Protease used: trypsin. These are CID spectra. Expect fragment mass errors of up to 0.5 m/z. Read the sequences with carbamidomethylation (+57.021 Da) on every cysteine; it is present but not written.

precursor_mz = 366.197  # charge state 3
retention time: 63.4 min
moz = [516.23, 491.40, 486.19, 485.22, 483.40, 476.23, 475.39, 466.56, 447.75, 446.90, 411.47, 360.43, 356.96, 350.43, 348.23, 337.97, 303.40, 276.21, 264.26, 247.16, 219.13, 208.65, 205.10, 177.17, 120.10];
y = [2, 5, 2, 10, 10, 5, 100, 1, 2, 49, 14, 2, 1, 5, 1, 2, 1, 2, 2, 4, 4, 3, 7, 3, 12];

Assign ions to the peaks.
y3^2 208.65 | y6^2 411.47 | y7^2 446.90 | y8^2 475.39 | b2 205.10 | a2 177.17 | F immonium 120.10

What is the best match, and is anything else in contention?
{"FGAFEELKR": "confident, 99%"}

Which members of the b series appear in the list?
b2.

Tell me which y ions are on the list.
y3, y6, y7 and y8.